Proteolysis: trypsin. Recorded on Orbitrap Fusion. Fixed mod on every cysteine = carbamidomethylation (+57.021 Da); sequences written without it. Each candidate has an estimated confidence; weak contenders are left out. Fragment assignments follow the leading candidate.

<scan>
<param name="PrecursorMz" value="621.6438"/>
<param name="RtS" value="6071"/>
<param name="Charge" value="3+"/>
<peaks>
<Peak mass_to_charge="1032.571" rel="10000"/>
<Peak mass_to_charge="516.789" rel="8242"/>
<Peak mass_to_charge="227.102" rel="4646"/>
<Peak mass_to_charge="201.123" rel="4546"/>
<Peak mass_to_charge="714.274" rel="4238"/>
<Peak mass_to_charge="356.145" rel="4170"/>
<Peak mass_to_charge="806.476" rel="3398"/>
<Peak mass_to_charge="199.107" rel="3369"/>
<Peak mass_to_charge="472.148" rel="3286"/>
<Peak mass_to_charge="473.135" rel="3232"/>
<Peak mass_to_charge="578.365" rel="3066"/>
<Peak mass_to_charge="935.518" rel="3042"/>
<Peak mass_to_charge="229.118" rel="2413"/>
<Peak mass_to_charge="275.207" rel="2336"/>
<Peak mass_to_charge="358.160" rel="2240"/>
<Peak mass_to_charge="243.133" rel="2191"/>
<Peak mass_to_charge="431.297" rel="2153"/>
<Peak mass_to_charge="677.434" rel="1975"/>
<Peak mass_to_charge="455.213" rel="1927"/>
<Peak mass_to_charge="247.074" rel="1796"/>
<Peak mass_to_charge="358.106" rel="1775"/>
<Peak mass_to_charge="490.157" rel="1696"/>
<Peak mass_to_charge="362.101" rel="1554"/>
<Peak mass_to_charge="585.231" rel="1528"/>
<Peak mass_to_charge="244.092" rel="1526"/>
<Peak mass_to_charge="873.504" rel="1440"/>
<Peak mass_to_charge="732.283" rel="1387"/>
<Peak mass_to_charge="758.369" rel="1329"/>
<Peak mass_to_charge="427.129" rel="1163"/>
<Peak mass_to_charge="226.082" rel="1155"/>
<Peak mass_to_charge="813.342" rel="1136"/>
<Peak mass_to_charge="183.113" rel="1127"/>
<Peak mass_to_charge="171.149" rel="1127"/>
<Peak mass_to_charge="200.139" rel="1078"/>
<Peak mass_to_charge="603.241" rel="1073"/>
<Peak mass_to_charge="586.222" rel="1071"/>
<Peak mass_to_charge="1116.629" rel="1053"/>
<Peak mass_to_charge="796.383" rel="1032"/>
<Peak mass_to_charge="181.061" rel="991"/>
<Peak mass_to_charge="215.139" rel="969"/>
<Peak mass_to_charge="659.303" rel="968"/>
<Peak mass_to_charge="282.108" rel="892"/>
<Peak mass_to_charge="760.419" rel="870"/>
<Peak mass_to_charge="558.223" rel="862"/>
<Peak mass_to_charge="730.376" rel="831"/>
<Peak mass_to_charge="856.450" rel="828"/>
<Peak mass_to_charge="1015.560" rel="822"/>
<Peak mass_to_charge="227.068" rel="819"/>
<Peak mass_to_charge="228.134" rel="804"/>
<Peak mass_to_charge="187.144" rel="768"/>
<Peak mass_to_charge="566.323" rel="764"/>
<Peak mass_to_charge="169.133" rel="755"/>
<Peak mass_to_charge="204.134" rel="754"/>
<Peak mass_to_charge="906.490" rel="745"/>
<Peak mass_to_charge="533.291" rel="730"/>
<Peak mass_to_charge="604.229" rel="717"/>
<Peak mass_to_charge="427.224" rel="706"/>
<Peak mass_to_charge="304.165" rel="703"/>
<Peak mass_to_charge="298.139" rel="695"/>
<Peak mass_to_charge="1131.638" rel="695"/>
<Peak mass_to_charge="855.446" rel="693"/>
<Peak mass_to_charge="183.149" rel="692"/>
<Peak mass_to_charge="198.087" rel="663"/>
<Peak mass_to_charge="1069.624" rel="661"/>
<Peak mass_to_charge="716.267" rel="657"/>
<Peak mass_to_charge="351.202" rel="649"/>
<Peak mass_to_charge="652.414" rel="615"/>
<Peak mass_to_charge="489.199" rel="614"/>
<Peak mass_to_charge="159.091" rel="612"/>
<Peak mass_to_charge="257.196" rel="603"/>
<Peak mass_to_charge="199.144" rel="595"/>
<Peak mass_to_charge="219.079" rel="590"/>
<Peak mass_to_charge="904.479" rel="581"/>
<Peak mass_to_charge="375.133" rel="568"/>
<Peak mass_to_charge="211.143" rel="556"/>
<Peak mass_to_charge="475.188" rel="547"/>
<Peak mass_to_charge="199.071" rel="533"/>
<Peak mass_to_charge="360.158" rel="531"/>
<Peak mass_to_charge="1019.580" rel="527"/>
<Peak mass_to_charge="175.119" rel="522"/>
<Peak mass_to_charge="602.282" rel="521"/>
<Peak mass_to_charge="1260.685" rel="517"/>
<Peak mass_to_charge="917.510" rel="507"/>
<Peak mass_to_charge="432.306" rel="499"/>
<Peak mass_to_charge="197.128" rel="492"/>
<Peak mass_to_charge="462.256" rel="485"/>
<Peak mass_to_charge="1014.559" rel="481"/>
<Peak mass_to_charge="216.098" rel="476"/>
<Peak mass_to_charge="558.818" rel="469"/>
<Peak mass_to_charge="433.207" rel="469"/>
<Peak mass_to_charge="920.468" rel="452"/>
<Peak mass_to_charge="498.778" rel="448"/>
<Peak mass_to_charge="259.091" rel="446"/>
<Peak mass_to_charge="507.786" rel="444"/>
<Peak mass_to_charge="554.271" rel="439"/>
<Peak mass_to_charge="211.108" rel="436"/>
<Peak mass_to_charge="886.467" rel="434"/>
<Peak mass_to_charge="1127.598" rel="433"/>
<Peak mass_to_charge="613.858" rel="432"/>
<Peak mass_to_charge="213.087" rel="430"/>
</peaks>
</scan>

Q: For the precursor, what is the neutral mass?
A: Take the m/z, subtract 1.00728, multiply what remains by 3, and you get 1861.910 Da.

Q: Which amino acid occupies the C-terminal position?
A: Lysine [K].

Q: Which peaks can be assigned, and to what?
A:
- internal VP-CO, 169.13
- internal VP, 197.13
- internal PE-CO, 199.11
- internal DI-CO, 201.12
- internal IE-CO, 215.14
- a2, 216.10
- internal DM-CO, 219.08
- b2-H2O, 226.08
- b2-NH3, 227.07
- internal PE, 227.10
- internal DI, 229.12
- internal IE, 243.13
- b2, 244.09
- internal DM, 247.07
- y2-H2O, 257.20
- internal EE, 259.09
- y2, 275.21
- internal VFG, 304.17
- internal PEE, 356.15
- b3-NH3, 358.11
- internal DIE, 358.16
- internal MDI, 360.16
- internal DMD, 362.10
- b3, 375.13
- y4, 431.30
- internal EVFG, 433.21
- internal EVPE, 455.21
- b4-H2O, 472.15
- b4-NH3, 473.14
- internal DMDI, 475.19
- internal MDIE, 489.20
- b4, 490.16
- y9-H2O 2+, 507.79
- y9 2+, 516.79
- y10 2+, 566.32
- y5, 578.37
- b5-H2O, 585.23
- b5-NH3, 586.22
- internal PEEVF, 602.28
- b5, 603.24
- internal PEEVFG, 659.30
- y6, 677.43
- b6-H2O, 714.27
- b6, 732.28
- y7, 806.48
- b7-H2O, 813.34
- y8-H2O, 917.51
- y8, 935.52
- y9-H2O, 1014.56
- y9, 1032.57
- y10, 1131.64
- y11, 1260.69

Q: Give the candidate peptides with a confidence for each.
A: QDMDIEVPEEVFGVKK
Estimated confidence: firm, 99%
Looks chimeric with: VVDPEAANPVLNLASVEK (3+, m/z 622.34): b2 199.14, y4 462.26, y5 533.29, y7 760.42, b8 796.38, y8 873.50, y10 1069.62